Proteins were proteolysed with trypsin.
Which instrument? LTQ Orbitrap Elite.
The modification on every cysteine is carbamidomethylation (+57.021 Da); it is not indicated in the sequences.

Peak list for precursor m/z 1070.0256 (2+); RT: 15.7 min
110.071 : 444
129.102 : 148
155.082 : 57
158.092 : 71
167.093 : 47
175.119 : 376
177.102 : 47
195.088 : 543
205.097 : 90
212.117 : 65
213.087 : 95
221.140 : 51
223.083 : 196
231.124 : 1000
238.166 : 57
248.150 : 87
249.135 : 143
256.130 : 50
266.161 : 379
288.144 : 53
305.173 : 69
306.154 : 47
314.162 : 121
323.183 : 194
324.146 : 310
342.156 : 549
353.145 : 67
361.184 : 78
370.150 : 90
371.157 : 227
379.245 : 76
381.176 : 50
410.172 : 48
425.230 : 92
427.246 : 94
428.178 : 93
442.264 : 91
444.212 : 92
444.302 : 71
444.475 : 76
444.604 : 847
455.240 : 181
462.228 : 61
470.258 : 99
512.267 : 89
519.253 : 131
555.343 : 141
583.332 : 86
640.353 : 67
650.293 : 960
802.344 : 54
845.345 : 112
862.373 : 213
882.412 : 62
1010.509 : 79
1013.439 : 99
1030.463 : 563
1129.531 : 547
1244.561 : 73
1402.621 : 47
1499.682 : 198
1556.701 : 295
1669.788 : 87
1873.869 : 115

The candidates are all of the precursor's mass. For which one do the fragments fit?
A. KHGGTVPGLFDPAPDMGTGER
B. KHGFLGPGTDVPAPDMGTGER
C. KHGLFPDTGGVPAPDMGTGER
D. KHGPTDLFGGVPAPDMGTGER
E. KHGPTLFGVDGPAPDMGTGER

Option: B; peptide: KHGFLGPGTDVPAPDMGTGER. b and y ions that find a matching peak: 10 for A, 19 for B, 14 for C, 12 for D and 10 for E.

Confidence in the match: near certain
Peak identities:
- imm(H), 110.07
- GP internal, 155.08
- y1-17, 158.09
- HG-28 internal, 167.09
- y1, 175.12
- GF-28 internal, 177.10
- HG internal, 195.09
- GF internal, 205.10
- PD internal, 213.09
- a2, 238.17
- b2-18, 248.15
- b2-17, 249.14
- PGT internal, 256.13
- b2, 266.16
- b3-18, 305.17
- b3-17, 306.15
- b3, 323.18
- HGF internal, 342.16
- y3, 361.18
- PGTD internal, 371.16
- PAPD internal, 381.18
- HGFL internal, 455.24
- y4, 462.23
- y5, 519.25
- a5, 555.34
- b5, 583.33
- b6, 640.35
- y6, 650.29
- y8-17, 845.35
- y8, 862.37
- b10, 1010.51
- y10-17, 1013.44
- y10, 1030.46
- y11, 1129.53
- y12, 1244.56
- y14, 1402.62
- y15, 1499.68
- y16, 1556.70
- y17, 1669.79
- y19, 1873.87